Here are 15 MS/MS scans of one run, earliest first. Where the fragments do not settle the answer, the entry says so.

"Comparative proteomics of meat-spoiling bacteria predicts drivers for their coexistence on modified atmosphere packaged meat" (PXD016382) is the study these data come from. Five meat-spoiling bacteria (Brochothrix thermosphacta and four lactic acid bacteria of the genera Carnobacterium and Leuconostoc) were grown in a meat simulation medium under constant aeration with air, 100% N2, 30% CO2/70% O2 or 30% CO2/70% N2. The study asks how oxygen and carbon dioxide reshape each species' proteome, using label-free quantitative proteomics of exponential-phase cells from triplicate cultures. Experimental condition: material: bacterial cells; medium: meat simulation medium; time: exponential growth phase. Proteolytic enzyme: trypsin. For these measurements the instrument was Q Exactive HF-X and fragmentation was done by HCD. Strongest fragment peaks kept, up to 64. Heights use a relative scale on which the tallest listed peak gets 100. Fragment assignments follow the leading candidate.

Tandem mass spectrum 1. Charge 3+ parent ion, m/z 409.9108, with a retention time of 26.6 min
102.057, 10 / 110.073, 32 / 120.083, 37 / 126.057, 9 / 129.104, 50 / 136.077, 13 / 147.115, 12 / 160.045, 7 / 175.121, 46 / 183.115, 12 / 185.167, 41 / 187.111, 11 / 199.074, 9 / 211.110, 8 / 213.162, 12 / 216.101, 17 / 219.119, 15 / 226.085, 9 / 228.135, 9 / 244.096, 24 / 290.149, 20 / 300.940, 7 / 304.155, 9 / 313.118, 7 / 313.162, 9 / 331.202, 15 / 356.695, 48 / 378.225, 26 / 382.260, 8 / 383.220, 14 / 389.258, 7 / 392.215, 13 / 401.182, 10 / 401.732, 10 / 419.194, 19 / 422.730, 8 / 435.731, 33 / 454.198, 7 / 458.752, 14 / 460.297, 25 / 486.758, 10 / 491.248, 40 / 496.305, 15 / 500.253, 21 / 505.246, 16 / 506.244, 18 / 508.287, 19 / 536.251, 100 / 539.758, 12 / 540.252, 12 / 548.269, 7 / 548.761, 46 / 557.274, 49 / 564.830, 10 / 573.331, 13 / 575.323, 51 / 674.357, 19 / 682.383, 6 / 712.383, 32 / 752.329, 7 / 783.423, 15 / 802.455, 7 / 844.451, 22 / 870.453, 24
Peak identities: y1 (147.115); y6 (674.357); y7 (802.455); y7 2+ (401.732); y8 2+ (458.752); y9 2+ (508.287); y10 2+ (564.830); b2 (213.162); y1-H2O (129.104); y5-H2O (557.274); a2 (185.167); immonium E (102.057)
Possible sequences:
* VLVNKVENNAK (confidence 0.99)
Likely interfering peptide: INESAHDATLR (3+), giving y1 (175.121); b2 (228.135); y3 (389.258); y4 (460.297); y5 (575.323); y6 (712.383); y7 (783.423); y8 (870.453)

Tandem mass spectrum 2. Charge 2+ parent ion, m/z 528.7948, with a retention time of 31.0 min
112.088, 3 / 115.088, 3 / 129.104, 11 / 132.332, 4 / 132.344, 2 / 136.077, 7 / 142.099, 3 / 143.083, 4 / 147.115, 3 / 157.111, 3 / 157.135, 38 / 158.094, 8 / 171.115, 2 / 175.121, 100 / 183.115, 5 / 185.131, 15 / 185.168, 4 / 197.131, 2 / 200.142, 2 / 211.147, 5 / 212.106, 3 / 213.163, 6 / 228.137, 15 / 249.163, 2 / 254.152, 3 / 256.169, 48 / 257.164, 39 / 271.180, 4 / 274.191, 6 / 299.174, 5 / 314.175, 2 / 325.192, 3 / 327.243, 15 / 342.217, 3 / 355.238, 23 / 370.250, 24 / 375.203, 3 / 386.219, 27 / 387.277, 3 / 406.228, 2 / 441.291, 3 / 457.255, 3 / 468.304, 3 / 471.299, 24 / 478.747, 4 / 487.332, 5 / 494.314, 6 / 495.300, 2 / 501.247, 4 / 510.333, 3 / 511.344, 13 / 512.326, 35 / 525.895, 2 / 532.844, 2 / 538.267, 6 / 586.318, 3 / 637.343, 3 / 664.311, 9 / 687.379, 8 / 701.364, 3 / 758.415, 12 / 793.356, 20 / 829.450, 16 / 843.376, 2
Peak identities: y1 (147.115); y4 (471.299); y6 (687.379); y7 (758.415); y8 (829.450); b3 (228.137); b4 (299.174); y1-H2O (129.104); y8-H2O 2+ (406.228); a3 (200.142); a4 (271.180)
Possible sequences:
* AGVAATDPNIK (confidence 0.90)
Protein match: BMP family ABC transporter substrate-binding protein (C122C_0940, A0A9Q3SVX7); Position in protein: 186-196; Taxon: Leuconostoc gasicomitatum

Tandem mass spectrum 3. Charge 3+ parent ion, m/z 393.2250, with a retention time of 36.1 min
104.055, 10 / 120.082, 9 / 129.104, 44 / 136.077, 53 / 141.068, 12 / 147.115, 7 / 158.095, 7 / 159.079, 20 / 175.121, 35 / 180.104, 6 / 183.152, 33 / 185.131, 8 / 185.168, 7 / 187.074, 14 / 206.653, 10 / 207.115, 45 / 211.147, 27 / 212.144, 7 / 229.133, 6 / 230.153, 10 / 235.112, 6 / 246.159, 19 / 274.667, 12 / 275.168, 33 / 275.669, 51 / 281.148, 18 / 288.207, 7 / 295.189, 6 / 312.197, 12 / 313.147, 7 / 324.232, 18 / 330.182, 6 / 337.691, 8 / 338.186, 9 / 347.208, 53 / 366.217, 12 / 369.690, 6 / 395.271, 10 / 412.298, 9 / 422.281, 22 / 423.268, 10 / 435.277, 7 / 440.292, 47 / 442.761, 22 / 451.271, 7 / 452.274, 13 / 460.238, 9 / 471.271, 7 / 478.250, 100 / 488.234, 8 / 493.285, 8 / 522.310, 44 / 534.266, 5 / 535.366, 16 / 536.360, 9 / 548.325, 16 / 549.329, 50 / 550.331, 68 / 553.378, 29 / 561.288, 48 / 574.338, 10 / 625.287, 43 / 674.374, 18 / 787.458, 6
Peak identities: y1 (175.121); y2 (246.159); y3 (347.208); y4 (478.250); y5 (625.287); y5 2+ (313.147); y6 2+ (369.690); b2 (230.153); b4 (440.292); b5 (553.378); y1-NH3 (158.095); y2-NH3 (229.133); y3-NH3 (330.182); y4-H2O (460.238); y5-CH4SO (561.288); y5-CH4SO 2+ (281.148); y6-CH4SO (674.374); y6-CH4SO 2+ (337.691); y7-CH4SO (787.458); b2-H2O (212.144); b4-H2O (422.281); b4-NH3 (423.268); b5-H2O (535.366); a4 (412.298); int. TPI (312.197); int. PII (324.232); int. PIIM[Oxidation] (471.271); immonium M (104.055)
Possible sequences:
* KTPIIM[Oxidation]MTAR (confidence 0.99)
Protein match: Response regulator transcription factor (KII88_01645, A0AB35FXG9); Position in protein: 72-81; Taxon: Leuconostoc gelidum

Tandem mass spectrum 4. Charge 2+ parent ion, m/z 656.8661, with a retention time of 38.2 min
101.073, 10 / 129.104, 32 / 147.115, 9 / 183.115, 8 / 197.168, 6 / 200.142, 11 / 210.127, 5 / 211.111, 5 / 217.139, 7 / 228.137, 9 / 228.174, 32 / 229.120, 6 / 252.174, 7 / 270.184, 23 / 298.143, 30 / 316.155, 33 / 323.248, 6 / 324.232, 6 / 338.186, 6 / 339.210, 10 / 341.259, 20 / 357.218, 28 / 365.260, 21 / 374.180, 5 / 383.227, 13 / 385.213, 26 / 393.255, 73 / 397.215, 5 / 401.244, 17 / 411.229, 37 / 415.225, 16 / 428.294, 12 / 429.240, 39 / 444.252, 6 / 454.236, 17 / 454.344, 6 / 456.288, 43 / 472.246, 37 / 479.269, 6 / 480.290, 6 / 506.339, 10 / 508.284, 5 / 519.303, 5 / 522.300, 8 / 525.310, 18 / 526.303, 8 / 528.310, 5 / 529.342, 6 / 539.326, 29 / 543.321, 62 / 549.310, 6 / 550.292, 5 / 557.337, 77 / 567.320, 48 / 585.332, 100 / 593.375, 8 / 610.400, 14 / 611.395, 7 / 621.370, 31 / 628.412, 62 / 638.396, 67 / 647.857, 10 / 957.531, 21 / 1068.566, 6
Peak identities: y1 (147.115); y4 (519.303); y8 (957.531); y8 2+ (479.269); b2 (228.137); y1-H2O (129.104); y9-NH3 (1068.566); b2-H2O (210.127); b2-NH3 (211.111); b3-H2O (338.186); a1 (101.073); a2 (200.142); precursor-H2O 2+ (647.857)
Possible sequences:
* QVQPNQVQIMK (confidence 0.90)
Protein match: Transcription-repair-coupling factor (mfd, A0A9Q3XS80); Position in protein: 433-443; Taxon: Leuconostoc gasicomitatum

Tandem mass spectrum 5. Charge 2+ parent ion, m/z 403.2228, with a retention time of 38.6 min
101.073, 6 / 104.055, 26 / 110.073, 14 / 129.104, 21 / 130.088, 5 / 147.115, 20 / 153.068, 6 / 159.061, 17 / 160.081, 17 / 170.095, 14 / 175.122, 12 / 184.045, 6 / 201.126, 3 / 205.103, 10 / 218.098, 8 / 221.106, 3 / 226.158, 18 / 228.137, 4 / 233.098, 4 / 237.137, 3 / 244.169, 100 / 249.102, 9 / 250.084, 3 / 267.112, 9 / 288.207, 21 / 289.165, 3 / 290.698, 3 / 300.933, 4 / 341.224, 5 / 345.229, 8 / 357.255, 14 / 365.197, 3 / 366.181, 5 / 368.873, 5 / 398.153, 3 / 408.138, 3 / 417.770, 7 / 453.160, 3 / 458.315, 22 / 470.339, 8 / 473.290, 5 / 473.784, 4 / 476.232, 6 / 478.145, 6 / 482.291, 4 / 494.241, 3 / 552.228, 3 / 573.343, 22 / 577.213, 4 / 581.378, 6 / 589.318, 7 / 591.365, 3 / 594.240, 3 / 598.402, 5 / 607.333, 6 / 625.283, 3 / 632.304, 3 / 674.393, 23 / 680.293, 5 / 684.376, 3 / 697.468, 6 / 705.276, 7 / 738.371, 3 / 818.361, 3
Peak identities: y1 (175.122); y2 (288.207); y3 (345.229); y4 (458.315); y5 (573.343); y6 (674.393); b2 (233.098); a2 (205.103); immonium M (104.055)
Possible sequences:
* MTDLGIR (confidence 0.99)
Likely interfering peptide: NMEHVQIIPK (3+), giving y1 (147.115); y2 (244.169); y3 (357.255); y4 (470.339); y5 (598.402); y6 (697.468)

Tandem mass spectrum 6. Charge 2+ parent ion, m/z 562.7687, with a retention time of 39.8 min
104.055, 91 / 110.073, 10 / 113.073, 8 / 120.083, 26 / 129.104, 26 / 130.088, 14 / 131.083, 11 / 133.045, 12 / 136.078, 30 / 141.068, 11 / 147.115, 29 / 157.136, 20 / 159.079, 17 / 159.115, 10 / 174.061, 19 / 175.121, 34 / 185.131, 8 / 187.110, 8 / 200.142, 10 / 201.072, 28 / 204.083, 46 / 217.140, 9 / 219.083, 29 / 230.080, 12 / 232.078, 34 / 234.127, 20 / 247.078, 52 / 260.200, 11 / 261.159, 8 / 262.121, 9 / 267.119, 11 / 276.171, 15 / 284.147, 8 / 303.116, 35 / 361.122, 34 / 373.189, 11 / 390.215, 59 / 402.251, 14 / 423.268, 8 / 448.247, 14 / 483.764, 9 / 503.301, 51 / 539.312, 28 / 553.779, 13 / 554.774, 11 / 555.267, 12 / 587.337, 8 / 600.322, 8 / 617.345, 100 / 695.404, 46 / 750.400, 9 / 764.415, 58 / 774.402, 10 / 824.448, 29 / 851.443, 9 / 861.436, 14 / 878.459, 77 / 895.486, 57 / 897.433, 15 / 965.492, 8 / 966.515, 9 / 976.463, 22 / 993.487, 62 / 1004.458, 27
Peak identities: y1 (175.121); y2 (276.171); y3 (390.215); y4 (503.301); y5 (617.345); y6 (764.415); y7 (878.459); y8 (993.487); b2 (247.078); b3 (361.122); y3-NH3 (373.189); y5-NH3 (600.322); y7-NH3 (861.436); y8-NH3 (976.463); a2 (219.083); int. DN (230.080); int. NF-CO (234.127); int. NF (262.121); immonium M (104.055); immonium F (120.083)
Possible sequences:
* MDNFNINTR (confidence 0.99)

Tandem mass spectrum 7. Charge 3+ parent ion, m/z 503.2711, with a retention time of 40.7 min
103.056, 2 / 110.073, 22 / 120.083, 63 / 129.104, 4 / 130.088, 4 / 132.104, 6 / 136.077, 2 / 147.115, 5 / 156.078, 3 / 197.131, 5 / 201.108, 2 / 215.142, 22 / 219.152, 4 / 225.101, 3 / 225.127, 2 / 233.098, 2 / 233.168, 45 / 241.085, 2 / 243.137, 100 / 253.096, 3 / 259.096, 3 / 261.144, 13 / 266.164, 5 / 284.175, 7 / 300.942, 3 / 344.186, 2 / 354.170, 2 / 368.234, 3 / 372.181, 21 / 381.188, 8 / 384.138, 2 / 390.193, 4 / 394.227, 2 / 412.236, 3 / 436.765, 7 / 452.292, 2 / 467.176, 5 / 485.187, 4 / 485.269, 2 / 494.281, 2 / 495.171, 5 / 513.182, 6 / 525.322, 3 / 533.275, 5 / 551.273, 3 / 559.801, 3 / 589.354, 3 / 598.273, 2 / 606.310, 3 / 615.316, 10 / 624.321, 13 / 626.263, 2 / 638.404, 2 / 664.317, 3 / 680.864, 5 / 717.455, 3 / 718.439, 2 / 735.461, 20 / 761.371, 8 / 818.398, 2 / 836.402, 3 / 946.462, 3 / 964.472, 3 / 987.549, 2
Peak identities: y1 (147.115); y2 (284.175); y3 (412.236); y4 (525.322); y5 (638.404); y6 (735.461); y6 2+ (368.234); y7 2+ (436.765); y8 (987.549); y8 2+ (494.281); y9 2+ (559.801); y10 2+ (624.321); y11 2+ (680.864); y1-H2O (129.104); y1-NH3 (130.088); y2-H2O (266.164); y3-H2O (394.227); y6-NH3 (718.439); y8-H2O 2+ (485.269); y10-H2O 2+ (615.316); a2 (233.168); int. IE-CO (215.142); int. DH-CO (225.101); int. IE-H2O (225.127); int. IE (243.137); int. DH (253.096); int. MDH (384.138); int. PLIQ (452.292); int. EMDH (513.182); int. PLIQH (589.354); immonium H (110.073); immonium F (120.083)
Possible sequences:
* FIEMDHPLIQHK (confidence 0.99)
Protein match: Uracil phosphoribosyltransferase (upp, A0AB35FYW6); Position in protein: 4-15; Taxon: Leuconostoc gelidum

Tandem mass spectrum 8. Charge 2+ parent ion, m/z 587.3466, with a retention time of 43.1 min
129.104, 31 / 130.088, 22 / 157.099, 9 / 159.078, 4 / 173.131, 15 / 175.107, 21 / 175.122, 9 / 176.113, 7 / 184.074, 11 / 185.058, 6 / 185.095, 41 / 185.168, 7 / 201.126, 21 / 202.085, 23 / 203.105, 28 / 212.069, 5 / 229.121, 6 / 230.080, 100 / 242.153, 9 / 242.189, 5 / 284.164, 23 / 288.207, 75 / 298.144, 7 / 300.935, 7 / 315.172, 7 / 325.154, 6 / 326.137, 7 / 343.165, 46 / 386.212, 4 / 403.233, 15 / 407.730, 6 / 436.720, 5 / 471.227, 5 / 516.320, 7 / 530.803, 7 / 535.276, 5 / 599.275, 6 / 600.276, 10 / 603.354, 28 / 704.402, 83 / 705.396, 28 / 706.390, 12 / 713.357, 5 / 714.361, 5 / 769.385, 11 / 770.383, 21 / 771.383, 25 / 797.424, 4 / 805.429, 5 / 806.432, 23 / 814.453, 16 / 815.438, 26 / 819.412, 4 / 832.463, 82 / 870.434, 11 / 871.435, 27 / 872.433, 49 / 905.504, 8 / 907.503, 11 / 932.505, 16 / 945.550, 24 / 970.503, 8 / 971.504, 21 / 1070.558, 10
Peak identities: y7 (819.412); y8 (932.505); y9 2+ (530.803); b2 (242.189); y1-H2O (129.104); y1-NH3 (130.088)
Possible sequences:
* IKLEDVDLTK (confidence 0.90)

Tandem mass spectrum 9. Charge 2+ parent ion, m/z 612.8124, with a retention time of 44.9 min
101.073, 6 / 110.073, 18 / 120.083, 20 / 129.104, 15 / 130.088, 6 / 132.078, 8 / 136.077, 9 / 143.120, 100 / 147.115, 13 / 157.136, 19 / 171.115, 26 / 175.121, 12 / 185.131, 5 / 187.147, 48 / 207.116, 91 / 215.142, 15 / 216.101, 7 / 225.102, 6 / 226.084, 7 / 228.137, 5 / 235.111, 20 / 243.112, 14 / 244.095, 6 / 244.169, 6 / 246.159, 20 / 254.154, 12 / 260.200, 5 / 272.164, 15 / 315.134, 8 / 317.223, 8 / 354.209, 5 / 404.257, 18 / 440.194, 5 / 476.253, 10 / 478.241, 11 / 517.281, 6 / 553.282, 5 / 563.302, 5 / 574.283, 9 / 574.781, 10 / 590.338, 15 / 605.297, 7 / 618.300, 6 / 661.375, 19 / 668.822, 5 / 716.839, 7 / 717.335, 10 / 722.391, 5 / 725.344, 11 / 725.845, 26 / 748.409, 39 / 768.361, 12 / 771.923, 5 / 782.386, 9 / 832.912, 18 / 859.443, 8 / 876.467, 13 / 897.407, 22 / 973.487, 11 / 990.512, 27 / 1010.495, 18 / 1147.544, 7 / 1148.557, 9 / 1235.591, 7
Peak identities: y1 (147.115); y2 (260.200); y3 (317.223); y4 (404.257); y5 (590.338); y6 (661.375); y7 (748.409); y8 (876.467); y9 (990.512); b2 (235.111); y1-H2O (129.104); y1-NH3 (130.088); y8-NH3 (859.443); y9-NH3 (973.487); a2 (207.116); immonium Q (101.073); immonium F (120.083)
Possible sequences:
* SFNQSAWSGLK (confidence 0.99)
Likely interfering peptide: GITINTSHIEYETEAR (3+), giving b2 (171.115); y1 (175.121); y2 (246.159); b3 (272.164); y4 (476.253); y5 (605.297); y6 (768.361); y7 (897.407); y8 (1010.495)

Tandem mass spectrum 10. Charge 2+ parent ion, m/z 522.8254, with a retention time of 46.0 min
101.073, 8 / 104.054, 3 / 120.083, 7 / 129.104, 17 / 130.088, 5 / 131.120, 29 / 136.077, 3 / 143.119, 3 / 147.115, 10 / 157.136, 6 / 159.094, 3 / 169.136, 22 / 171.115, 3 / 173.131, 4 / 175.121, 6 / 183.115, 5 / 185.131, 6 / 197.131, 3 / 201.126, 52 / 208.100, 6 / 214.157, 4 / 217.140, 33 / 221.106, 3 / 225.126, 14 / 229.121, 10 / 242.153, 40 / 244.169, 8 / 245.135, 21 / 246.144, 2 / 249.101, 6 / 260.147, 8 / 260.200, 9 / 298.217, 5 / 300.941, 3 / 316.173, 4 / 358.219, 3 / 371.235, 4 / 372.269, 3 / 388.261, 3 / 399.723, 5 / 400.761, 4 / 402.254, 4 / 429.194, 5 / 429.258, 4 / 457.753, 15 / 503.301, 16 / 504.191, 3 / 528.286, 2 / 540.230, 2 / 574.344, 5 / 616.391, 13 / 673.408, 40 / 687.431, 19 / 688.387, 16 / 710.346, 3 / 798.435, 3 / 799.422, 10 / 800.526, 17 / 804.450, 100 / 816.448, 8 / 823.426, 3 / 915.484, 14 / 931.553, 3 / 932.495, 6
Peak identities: y1 (147.115); y2 (244.169); y3 (372.269); y4 (503.301); y5 (616.391); y6 (687.431); y7 (800.526); y7 2+ (400.761); y8 (931.553); b2 (245.135); b3 (358.219); b4 (429.258); y1-H2O (129.104); y1-NH3 (130.088); a2 (217.140); int. IAL (298.217); int. MIA (316.173); immonium M (104.054)
Possible sequences:
* LMIALMKPK (confidence 0.99)

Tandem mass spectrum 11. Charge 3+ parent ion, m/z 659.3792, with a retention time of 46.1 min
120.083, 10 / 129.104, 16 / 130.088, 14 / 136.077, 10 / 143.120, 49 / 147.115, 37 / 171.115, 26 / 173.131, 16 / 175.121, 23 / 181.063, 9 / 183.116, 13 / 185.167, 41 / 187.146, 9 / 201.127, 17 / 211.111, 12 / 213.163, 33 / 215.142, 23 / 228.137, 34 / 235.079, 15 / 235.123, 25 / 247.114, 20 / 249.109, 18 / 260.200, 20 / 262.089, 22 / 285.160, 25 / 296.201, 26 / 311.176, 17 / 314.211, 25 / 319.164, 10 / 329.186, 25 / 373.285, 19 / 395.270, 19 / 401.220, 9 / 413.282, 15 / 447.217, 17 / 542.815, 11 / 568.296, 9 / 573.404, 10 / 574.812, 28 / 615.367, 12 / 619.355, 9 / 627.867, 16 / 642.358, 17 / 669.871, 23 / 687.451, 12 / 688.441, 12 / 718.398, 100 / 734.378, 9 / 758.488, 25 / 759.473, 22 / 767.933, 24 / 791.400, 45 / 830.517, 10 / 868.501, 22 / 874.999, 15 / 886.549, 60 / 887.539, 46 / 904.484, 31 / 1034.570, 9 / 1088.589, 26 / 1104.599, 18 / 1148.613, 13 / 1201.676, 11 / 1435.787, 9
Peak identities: y1 (175.121); y3 (401.220); y7 (868.501); y9 (1088.589); y10 (1201.676); y11 2+ (669.871); y12 (1435.787); y12 2+ (718.398); y13 2+ (767.933); y15 2+ (874.999); b2 (228.137); b3 (329.186); b2-NH3 (211.111); b3-H2O (311.176); int. TIV-H2O (296.201); int. TIV (314.211); int. PHIGY (568.296); immonium Y (136.077)
Possible sequences:
* LNTIVPHIGYPEKLPER (confidence 0.99)

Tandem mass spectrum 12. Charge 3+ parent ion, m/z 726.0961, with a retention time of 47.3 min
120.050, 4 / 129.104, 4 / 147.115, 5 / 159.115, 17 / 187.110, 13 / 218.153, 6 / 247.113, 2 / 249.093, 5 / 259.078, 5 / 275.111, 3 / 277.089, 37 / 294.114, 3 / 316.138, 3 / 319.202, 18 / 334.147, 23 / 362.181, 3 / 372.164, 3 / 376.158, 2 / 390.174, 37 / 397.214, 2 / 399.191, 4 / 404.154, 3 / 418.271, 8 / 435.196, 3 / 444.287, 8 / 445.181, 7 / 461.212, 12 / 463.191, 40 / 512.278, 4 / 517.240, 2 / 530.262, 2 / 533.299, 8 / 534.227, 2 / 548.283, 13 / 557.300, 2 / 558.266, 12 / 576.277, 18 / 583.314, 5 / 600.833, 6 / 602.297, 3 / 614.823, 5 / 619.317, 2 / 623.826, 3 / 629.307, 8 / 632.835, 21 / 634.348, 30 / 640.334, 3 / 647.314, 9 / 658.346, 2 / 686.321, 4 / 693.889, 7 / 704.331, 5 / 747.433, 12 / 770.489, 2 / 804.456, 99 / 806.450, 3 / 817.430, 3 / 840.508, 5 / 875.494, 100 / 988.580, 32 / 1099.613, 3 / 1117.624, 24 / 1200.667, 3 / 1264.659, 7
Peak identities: none
Possible sequences: unknown

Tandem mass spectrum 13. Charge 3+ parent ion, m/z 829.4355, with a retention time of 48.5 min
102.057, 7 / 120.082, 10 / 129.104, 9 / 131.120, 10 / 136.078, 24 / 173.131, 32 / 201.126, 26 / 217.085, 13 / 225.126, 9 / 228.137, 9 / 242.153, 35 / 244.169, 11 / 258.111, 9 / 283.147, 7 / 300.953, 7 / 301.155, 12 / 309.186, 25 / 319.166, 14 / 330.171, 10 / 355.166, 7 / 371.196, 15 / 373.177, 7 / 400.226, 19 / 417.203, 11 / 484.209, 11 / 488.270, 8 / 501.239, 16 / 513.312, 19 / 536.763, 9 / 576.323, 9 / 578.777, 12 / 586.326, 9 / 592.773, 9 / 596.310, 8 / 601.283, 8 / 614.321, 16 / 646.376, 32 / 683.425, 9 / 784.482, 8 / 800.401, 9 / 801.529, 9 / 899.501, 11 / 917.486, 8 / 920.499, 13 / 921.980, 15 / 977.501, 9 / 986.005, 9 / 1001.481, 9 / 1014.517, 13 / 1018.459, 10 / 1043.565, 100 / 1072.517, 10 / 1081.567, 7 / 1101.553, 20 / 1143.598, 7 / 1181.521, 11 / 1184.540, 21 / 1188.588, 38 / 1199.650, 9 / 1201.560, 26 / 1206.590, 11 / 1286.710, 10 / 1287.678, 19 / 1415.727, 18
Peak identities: y10 (1081.567); y18 2+ (921.980); y19 2+ (986.005); b2 (201.126); b4 (417.203); y1-H2O (129.104); y19-NH3 2+ (977.501); a2 (173.131); immonium Y (136.078)
Possible sequences:
* SLTDVQGAVVNGTYADTAGLDYKK (confidence 0.60)
Likely interfering peptide: IQESGVPEQIFNAPK (2+), giving b2 (242.153); y2 (244.169); b3 (371.196); y5 (576.323); b6 (614.321); y9 (1043.565); y11 (1199.650); y13 (1415.727)

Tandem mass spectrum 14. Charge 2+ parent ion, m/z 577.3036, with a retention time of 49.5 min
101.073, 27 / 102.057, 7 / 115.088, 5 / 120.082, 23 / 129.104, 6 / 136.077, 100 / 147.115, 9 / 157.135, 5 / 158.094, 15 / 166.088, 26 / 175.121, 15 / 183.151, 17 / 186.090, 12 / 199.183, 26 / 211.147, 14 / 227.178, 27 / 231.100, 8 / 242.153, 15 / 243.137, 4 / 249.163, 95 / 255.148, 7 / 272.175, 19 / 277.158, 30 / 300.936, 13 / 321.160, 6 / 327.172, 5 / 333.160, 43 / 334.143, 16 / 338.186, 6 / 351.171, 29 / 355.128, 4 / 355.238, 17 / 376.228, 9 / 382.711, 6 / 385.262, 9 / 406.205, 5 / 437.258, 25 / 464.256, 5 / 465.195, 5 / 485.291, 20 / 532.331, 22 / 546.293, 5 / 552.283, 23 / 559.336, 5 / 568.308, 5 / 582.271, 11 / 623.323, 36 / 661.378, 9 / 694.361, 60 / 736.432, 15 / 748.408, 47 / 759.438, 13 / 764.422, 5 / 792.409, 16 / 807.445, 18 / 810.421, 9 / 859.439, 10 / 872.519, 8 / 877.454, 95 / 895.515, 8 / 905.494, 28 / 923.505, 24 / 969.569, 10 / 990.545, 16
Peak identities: y1 (175.121); y2 (272.175); y3 (385.262); y4 (532.331); y5 (661.378); y6 (748.408); y7 (877.454); y8 (990.545); b2 (277.158); b3 (406.205); y1-NH3 (158.094); y2-NH3 (255.148); y7-H2O (859.439); a2 (249.163); int. LP-CO (183.151); int. LP (211.147); int. LE (243.137); immonium E (102.057); immonium F (120.082); immonium Y (136.077)
Possible sequences:
* YLESEFLPR (confidence 0.99)

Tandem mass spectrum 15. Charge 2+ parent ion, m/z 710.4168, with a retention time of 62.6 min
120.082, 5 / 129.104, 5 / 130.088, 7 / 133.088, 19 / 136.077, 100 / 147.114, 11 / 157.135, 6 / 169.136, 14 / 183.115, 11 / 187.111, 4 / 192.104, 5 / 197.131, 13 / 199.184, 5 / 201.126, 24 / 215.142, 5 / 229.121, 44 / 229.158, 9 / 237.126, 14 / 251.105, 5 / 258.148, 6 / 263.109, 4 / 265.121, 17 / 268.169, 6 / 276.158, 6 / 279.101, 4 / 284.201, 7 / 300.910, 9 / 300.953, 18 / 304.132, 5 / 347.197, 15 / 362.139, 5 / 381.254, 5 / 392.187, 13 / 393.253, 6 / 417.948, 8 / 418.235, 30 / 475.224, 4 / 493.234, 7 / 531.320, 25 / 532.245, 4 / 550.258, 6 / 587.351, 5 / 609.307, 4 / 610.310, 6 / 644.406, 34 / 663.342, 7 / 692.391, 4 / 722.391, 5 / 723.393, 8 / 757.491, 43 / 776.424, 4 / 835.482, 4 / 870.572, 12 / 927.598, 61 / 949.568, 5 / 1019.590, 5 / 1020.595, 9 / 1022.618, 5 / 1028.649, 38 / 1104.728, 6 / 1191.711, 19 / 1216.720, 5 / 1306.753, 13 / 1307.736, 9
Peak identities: y1 (147.114); y2 (276.158); y3 (347.197); y4 (418.235); y5 (531.320); y6 (644.406); y7 (757.491); y8 (870.572); y9 (927.598); y10 (1028.649); y11 (1191.711); y12 (1306.753); b2 (229.121); b3 (392.187); b4 (493.234); b5 (550.258); b6 (663.342); b7 (776.424); y1-H2O (129.104); y1-NH3 (130.088); y2-H2O (258.148); y11-H2O 2+ (587.351); b4-H2O (475.224); b5-H2O (532.245); a2 (201.126); int. YT-CO (237.126); int. DY-CO (251.105); int. YT (265.121); int. DY (279.101); int. GLL (284.201); immonium Y (136.077)
Possible sequences:
* LDYTGLLLLAAEK (confidence 0.99)
Protein match: Uncharacterized protein (C122C_1811, A0A9Q3XTV7); Position in protein: 24-36; Taxon: Leuconostoc gasicomitatum